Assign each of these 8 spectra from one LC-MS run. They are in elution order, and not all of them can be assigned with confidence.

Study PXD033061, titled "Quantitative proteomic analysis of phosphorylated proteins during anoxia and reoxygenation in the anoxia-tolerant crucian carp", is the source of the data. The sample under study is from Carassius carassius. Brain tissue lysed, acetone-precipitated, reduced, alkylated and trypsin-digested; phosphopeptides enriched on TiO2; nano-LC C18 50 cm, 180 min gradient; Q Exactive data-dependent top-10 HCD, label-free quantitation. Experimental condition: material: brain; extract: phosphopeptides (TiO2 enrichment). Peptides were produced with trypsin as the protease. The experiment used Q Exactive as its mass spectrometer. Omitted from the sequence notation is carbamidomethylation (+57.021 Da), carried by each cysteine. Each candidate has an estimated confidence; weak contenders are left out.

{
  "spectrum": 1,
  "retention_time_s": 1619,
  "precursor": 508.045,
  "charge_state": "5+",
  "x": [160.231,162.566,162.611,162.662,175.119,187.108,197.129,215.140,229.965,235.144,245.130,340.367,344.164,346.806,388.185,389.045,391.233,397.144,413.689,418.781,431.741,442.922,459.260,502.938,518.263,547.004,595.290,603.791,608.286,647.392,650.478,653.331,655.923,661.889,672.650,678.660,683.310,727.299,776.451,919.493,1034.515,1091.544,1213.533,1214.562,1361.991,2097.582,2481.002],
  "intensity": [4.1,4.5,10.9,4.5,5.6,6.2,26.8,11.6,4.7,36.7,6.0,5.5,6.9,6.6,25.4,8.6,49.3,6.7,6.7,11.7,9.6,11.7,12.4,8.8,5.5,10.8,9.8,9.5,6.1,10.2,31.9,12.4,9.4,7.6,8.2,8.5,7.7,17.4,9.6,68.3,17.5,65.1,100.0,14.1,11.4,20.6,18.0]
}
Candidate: ELYVSDKHGSDVDGDGSQQKPFK (good)
Mods: none
Monoisotopic mass: 2535.1878 Da
Fragment matches: {"int(VS)": 187.108, "a2": 215.140, "b3-H2O": 388.185, "y3": 391.233, "int(HGSD)": 397.144, "y7++": 431.741, "y11++": 603.791, "y5": 647.392, "y12++": 653.331, "y8": 919.493, "y9": 1034.515, "y10": 1091.544, "b11-H2O": 1213.533}

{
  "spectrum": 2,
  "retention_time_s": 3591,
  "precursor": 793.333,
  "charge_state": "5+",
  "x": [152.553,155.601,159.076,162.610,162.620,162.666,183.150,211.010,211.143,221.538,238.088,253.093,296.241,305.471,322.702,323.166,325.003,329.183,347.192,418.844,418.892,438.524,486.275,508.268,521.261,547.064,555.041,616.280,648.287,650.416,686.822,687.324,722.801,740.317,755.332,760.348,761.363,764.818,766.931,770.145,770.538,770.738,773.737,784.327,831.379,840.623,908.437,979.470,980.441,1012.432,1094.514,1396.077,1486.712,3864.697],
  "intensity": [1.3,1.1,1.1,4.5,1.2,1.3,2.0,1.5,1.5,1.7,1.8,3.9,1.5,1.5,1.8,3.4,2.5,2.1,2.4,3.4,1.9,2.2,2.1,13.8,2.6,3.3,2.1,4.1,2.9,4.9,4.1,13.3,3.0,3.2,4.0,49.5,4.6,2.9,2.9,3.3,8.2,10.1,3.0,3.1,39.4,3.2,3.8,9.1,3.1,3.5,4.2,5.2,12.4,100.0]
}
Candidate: DRVHHDAPLS(+79.97)SKEHDDGTNFDYDHDAFLGEDEAK (speculative); else DRVHHDAPLSS(+79.97)KEHDDGTNFDYDHDAFLGEDEAK (speculative); else DRVHHDAPLSSKEHDDGT(+79.97)NFDYDHDAFLGEDEAK (speculative)
The peaks do not settle the modification site.
Fragment matches (first sequence): {"int(GT)": 159.076, "int(PL-CO)": 183.150, "int(PL)": 211.143, "int(HD)": 253.093, "b5++": 323.166, "y3-H2O": 329.183, "y3": 347.192, "b4": 508.268, "b9++": 521.261, "y11++": 616.280, "y6": 648.287, "y13++": 755.332, "b6": 760.348, "y7": 761.363, "p-H3PO4^5": 773.737, "b7": 831.379, "y8": 908.437, "y9": 979.470, "y26+++": 1012.432, "y10": 1094.514}

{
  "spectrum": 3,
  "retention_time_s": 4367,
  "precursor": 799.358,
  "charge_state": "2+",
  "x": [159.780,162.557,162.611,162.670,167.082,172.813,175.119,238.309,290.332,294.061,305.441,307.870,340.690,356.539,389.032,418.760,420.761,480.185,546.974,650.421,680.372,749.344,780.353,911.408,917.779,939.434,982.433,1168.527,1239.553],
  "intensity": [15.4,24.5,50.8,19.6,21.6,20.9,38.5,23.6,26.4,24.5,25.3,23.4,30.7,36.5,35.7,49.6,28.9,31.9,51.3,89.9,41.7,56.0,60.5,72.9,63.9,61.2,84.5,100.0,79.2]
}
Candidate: DDKAWAMYVDNNR (firm)
Mods: none
Monoisotopic mass: 1596.6991 Da
Fragment matches: {"y1": 175.119, "y6": 780.353, "y7": 911.408, "y8": 982.433, "y9": 1168.527, "y10": 1239.553}

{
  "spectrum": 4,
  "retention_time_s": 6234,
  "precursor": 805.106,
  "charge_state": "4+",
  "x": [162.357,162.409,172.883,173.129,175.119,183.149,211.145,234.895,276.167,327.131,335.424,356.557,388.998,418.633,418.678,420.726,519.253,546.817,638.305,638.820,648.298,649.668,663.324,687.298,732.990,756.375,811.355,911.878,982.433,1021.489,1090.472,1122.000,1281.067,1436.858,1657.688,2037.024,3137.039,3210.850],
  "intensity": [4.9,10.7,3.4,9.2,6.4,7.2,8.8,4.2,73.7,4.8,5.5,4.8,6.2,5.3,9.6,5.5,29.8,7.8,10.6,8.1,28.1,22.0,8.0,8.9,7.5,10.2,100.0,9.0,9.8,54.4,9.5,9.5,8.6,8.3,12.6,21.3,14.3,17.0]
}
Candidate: SLSHTHSYS(+79.97)PITVESDFNNPLYEAGDTR (tentative); else SLSHTHS(+79.97)YSPITVESDFNNPLYEAGDTR (speculative); else SLSHTHSYSPITVES(+79.97)DFNNPLYEAGDTR (speculative); else SLSHTHSYSPIT(+79.97)VESDFNNPLYEAGDTR (speculative)
The peaks do not settle the modification site.
Fragment matches (first sequence): {"a2": 173.129, "y1": 175.119, "int(PI-CO)": 183.149, "int(PI)": 211.145, "y2": 276.167, "y5": 519.253, "y6": 648.298, "b6": 663.324, "b12-H2O++": 687.298, "b19+++": 732.990, "y7": 811.355, "b9-H3PO4": 982.433, "y9": 1021.489, "b19-NH3++": 1090.472}

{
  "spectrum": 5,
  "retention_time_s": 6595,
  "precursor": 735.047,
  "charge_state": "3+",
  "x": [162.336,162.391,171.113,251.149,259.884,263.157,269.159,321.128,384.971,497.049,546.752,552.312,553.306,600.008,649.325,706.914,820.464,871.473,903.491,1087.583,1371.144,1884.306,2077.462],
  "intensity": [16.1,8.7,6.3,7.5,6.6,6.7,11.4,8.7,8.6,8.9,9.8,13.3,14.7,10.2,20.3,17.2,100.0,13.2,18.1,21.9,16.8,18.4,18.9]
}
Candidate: GIEPRPALS(+79.97)PSPTPQINVHL (good)
Mods: phosphorylation on S9
Monoisotopic mass: 2202.1198 Da
Fragment matches: {"b2": 171.113, "y2-H2O": 251.149, "y2": 269.159, "int(PQINV)": 552.312, "b5": 553.306, "y7": 820.464, "b9-H3PO4": 903.491, "b11-H3PO4": 1087.583}

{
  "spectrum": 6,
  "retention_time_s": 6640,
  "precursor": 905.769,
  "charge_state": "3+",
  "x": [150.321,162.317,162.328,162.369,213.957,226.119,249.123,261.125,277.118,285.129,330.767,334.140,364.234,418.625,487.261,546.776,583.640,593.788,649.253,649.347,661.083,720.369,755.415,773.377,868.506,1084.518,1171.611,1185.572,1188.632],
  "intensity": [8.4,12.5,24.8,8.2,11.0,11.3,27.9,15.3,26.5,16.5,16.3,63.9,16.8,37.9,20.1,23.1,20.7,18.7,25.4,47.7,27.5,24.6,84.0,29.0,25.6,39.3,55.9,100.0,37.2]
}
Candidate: FEGLTIAQKS(+79.97)LDFPDTVERPEDK (fair); else FEGLT(+79.97)IAQKSLDFPDTVERPEDK (speculative)
The peaks do not settle the modification site.
Fragment matches (first sequence): {"a2": 249.123, "b2": 277.118, "b3": 334.140, "y6": 773.377, "y18++": 1084.518, "y10": 1185.572}

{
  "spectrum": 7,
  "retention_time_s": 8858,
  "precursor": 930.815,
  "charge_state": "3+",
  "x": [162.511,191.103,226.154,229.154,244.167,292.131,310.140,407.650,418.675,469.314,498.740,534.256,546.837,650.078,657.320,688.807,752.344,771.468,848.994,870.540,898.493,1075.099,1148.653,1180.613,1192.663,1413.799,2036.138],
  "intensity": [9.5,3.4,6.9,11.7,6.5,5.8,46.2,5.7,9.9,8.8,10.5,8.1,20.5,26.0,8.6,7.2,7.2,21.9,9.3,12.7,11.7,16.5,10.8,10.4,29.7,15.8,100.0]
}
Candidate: T(+79.97)PESFLGPNAALVDLDSLVSSKPKPK (fair); else TPES(+79.97)FLGPNAALVDLDSLVSSKPKPK (speculative)
The peaks do not settle the modification site.
Fragment matches (first sequence): {"y2-H2O": 226.154, "y2": 244.167, "b3-H3PO4": 310.140, "y4": 469.314, "b6-H3PO4": 657.320, "y7": 771.468, "y16++": 848.994, "y8": 870.540, "y21++": 1075.099, "y22++": 1148.653, "b12-H3PO4": 1180.613, "y13": 1413.799, "y20": 2036.138}

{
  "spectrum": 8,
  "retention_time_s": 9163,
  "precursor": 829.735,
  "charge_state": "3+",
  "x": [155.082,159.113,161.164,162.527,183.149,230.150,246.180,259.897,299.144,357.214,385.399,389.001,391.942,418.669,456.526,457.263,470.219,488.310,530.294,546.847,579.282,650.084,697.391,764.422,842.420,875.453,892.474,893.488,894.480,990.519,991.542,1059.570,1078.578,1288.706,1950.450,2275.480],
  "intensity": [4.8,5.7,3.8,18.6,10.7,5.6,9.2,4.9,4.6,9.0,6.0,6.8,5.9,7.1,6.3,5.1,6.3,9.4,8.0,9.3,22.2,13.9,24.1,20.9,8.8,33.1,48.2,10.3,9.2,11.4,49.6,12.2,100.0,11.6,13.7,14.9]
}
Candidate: TKS(+79.97)LDSDLSDGPISVQEFLEVK (tentative); else TKSLDS(+79.97)DLSDGPISVQEFLEVK (speculative); else TKSLDSDLS(+79.97)DGPISVQEFLEVK (speculative)
The peaks do not settle the modification site.
Fragment matches (first sequence): {"int(GP)": 155.082, "b2": 230.150, "y2": 246.180, "y3-H2O": 357.214, "y4": 488.310, "y6": 764.422, "b8-H3PO4": 842.420, "y7-NH3": 875.453, "y7": 892.474, "y8": 991.542, "y9": 1078.578, "y11": 1288.706}